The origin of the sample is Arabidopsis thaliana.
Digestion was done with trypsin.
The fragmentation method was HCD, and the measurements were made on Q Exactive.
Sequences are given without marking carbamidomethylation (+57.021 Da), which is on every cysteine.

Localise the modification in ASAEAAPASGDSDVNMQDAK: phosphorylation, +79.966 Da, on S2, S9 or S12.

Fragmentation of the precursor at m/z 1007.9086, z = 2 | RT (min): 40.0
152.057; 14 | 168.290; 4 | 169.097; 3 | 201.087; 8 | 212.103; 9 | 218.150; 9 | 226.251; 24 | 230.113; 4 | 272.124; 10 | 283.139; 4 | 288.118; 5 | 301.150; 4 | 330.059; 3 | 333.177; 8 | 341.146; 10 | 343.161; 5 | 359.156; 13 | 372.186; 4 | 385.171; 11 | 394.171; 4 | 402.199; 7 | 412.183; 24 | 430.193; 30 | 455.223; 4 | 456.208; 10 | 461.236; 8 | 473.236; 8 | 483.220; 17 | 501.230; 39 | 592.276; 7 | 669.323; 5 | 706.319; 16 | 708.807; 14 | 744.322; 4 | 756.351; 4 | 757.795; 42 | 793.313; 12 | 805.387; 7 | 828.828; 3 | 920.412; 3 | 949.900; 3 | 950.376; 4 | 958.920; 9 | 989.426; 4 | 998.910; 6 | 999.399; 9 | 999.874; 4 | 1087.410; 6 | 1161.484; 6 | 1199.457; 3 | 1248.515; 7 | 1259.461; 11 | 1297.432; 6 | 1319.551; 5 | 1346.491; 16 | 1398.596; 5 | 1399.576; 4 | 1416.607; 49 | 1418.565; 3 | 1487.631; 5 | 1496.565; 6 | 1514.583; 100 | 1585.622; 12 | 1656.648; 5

The modification is assigned to S12: ASAEAAPASGDS(ph)DVNMQDAK. Placement on S12 fits b9 at 756.351, y9 at 1087.410 and y11 at 1259.461; placement on S9 does not. The fragment evidence, b6 at 501.230, y14++ at 757.795 and y14 at 1514.583, agrees with S12 but not with S2.

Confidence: almost certain
Labelled peaks:
169.097 → int(AP)
201.087 → int(AE)
212.103 → b3-H2O
218.150 → y2
230.113 → b3
272.124 → int(AEA)
288.118 → int(SAE)
333.177 → y3
341.146 → b4-H2O
343.161 → int(AEAA)
359.156 → b4
402.199 → a5
412.183 → b5-H2O
430.193 → b5
461.236 → y4
473.236 → a6
483.220 → b6-H2O
501.230 → b6
592.276 → y5
669.323 → b8
706.319 → y6
708.807 → y14-H3PO4++
744.322 → y15-H3PO4++
756.351 → b9
757.795 → y14++
793.313 → y15++
805.387 → y7
828.828 → y16++
920.412 → y8
958.920 → prec-H3PO4++
989.426 → y9-H3PO4
998.910 → prec-H2O++
999.399 → prec-NH3++
1087.410 → y9
1161.484 → y11-H3PO4
1248.515 → y12-H3PO4
1259.461 → y11
1319.551 → y13-H3PO4
1346.491 → y12
1416.607 → y14-H3PO4
1487.631 → y15-H3PO4
1496.565 → y14-H2O
1514.583 → y14
1585.622 → y15
1656.648 → y16